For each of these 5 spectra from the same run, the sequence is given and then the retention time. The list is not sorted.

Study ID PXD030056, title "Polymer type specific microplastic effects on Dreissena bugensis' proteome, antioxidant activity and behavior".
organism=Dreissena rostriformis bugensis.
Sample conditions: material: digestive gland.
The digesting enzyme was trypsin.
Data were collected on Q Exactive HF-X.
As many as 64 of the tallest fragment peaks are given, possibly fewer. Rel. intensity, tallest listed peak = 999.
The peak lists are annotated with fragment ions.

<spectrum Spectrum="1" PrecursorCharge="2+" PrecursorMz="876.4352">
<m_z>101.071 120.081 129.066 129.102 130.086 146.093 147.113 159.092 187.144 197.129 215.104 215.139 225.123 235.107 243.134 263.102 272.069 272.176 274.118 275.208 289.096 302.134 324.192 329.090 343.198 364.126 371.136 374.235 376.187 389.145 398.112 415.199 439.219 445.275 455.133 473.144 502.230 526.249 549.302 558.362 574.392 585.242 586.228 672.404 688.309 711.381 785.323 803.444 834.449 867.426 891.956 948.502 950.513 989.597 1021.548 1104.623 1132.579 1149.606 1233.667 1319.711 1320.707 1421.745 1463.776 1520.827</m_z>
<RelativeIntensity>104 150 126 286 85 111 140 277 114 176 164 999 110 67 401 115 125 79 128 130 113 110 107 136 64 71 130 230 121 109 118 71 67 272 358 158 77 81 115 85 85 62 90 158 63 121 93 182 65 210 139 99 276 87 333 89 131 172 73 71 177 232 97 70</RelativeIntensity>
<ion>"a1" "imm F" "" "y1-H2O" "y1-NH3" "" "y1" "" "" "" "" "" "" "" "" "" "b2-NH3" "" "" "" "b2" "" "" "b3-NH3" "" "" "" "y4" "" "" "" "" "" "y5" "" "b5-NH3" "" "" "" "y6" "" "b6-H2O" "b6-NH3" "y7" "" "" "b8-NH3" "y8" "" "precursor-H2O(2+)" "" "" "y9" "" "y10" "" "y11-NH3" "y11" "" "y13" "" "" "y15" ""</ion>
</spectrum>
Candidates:
1. QC[Carbamidomethyl]GSGLQAFMNIAGGIK 0.99
tR = 130.8 min

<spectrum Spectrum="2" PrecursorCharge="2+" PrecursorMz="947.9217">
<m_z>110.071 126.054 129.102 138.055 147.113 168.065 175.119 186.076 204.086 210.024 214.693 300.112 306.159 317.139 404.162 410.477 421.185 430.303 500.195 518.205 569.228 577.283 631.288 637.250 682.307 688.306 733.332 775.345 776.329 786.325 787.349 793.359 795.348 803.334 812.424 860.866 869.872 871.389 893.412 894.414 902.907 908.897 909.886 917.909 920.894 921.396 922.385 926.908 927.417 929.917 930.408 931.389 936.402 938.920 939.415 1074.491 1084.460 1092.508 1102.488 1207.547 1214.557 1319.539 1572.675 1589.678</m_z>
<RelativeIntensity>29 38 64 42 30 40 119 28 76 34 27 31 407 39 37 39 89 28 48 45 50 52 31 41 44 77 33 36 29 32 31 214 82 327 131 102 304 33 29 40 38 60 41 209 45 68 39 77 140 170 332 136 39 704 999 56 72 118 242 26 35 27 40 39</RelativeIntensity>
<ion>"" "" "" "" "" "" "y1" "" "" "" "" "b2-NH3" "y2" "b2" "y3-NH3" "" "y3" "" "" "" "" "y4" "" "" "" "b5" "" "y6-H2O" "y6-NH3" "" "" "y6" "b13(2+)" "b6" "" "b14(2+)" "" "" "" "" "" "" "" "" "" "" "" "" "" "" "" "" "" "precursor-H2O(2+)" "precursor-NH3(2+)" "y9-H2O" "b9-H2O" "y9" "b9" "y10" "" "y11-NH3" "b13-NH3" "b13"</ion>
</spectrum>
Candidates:
1. C[Carbamidomethyl]RELEDALDSERDMR 0.99
tR = 66.1 min

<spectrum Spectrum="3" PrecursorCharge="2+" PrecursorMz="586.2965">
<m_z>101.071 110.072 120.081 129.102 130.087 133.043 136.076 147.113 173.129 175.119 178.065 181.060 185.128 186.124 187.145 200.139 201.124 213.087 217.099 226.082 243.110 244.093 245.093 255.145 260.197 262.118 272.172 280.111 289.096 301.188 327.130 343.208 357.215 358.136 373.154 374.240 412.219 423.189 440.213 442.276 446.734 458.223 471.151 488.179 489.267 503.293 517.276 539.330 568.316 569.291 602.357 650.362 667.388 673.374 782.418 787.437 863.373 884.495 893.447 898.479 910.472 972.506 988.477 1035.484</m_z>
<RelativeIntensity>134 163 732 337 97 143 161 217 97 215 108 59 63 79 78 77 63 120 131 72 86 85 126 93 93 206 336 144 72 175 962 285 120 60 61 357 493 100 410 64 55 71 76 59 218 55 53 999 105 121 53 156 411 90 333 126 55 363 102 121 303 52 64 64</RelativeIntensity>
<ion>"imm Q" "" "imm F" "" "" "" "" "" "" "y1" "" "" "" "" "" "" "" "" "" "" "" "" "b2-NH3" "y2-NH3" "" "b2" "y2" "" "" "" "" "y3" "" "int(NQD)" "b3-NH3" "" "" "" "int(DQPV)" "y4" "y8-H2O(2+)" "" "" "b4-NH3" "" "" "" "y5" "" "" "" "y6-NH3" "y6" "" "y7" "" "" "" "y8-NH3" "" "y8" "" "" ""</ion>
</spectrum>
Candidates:
1. FNQDQPVAPR 0.99
tR = 46.1 min

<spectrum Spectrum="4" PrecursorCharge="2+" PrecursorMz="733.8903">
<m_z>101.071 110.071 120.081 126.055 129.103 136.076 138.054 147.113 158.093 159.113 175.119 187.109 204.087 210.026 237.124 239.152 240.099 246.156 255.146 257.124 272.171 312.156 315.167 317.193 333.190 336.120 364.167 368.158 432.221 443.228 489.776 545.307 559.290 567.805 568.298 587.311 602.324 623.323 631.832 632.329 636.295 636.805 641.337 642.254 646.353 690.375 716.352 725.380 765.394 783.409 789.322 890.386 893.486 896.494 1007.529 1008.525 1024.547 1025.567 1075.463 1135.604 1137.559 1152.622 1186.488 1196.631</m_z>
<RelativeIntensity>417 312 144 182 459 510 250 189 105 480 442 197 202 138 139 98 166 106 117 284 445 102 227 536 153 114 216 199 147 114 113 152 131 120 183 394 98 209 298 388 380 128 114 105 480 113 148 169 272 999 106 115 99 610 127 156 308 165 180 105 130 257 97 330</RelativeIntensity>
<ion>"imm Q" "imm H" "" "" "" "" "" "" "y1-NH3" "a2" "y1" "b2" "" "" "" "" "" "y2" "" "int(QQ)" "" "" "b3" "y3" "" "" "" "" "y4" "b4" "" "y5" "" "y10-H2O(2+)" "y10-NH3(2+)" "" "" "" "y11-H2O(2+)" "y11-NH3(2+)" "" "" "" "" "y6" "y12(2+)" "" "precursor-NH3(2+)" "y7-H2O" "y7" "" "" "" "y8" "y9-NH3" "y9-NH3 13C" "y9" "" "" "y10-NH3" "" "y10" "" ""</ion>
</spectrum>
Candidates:
1. SVQQQLHTLDAAR 0.99
tR = 58.5 min

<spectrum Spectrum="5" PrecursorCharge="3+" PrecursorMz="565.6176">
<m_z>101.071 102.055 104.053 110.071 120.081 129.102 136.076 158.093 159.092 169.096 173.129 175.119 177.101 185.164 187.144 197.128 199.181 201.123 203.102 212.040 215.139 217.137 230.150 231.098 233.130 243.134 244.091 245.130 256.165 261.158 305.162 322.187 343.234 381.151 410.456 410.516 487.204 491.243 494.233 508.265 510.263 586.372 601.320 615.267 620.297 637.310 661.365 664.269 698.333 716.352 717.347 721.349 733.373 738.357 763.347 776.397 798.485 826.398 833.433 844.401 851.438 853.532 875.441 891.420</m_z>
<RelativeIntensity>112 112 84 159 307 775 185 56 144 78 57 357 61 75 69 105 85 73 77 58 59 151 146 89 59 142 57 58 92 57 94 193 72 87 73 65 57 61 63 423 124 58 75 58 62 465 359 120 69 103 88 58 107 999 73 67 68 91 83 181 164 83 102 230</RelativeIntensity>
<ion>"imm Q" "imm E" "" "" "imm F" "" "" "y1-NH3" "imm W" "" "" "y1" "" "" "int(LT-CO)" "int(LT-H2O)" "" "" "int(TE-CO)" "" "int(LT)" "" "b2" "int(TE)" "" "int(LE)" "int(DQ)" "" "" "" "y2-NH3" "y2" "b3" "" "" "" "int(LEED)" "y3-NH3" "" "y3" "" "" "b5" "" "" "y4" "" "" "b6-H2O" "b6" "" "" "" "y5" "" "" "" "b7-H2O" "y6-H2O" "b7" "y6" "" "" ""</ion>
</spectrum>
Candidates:
1. TKLEEDQLTEWFR 0.99
tR = 106.8 min